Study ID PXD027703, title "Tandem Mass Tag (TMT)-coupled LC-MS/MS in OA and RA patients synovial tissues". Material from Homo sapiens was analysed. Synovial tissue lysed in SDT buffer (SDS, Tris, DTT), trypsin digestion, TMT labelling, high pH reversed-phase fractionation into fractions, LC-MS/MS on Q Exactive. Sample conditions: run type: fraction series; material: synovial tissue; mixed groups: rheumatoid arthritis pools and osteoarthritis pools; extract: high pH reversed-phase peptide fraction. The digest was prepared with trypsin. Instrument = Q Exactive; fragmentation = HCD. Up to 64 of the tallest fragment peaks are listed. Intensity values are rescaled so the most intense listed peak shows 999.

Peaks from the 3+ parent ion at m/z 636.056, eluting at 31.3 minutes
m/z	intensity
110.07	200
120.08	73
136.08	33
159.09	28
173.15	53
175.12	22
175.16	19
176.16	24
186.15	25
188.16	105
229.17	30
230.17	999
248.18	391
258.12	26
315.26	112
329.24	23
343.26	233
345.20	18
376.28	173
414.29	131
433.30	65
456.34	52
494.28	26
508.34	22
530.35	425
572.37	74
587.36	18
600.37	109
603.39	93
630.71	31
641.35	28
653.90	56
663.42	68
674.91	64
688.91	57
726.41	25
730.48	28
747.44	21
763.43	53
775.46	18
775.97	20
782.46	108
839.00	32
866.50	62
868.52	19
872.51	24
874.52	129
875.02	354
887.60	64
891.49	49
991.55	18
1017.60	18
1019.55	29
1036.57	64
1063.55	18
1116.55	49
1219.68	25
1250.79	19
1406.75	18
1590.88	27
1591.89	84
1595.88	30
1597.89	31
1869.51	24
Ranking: {"(tmt)-LAWYQQK(tmt)PGK(tmt)": "99%"}
Modified residues: a TMT 6/10/11-plex tag on the N-terminus, a TMT 6/10/11-plex tag on K7 and a TMT 6/10/11-plex tag on K10
Monoisotopic mass: 1905.1445 Da
Intensity explained: 53%
Precursor neutral mass: 1905.146 Da
Interpreted peaks: 376.28 y1; 433.30 y2; 530.35 y3; 887.60 y4; 508.34 y5^2+; 572.37 y6^2+; 653.90 y7^2+; 782.46 y9^2+; 343.26 b1; 414.29 b2; 600.37 b3; 763.43 b4; 891.49 b5; 1019.55 b6; 688.91 b7^2+; 315.26 a1; 136.08 immonium Y; 159.09 immonium W; 230.17 cleaved tag